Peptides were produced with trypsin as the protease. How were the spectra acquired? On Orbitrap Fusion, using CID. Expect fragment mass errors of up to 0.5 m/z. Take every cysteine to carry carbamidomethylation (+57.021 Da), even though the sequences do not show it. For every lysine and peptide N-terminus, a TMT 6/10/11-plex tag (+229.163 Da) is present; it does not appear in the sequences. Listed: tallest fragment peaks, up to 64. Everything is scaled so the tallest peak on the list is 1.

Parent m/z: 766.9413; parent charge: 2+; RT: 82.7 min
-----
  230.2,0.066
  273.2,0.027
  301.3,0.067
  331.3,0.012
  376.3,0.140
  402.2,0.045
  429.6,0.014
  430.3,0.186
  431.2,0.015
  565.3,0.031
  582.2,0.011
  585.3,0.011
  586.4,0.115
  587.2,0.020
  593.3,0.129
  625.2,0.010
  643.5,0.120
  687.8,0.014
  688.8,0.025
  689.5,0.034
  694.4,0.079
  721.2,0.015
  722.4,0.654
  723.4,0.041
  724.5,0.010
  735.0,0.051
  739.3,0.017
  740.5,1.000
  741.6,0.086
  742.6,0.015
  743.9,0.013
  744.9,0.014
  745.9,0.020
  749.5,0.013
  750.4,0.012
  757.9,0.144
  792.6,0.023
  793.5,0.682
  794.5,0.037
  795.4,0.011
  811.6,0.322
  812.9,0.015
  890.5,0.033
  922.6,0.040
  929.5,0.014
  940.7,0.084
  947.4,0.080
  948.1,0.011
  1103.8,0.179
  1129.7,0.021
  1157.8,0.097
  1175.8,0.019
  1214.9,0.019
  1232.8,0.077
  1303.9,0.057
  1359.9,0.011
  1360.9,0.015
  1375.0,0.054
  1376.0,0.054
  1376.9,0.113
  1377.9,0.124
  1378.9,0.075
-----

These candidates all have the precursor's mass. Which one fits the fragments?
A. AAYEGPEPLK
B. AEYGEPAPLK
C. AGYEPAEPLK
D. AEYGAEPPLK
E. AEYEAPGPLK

Answer: E
Ion types: b and y; matched: 8 for A, 10 for B, 7 for C, 12 for D and 16 for E.

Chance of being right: 0.99
Peak annotations: {"740.5": "y5", "793.5": "b5", "722.4": "b4", "811.6": "y6", "430.3": "b2", "1103.8": "y8", "757.9": "prec-H2O++", "376.3": "y1", "593.3": "b3", "643.5": "y4", "586.4": "y3", "1157.8": "b9", "741.6": "y5 M+1", "940.7": "y7", "947.4": "b7", "694.4": "a4", "1232.8": "y9", "301.3": "b1", "402.2": "a2", "922.6": "y7-H2O", "890.5": "b6", "565.3": "a3", "273.2": "a1", "1129.7": "a9", "587.2": "y3 M+1", "431.2": "b2 M+1"}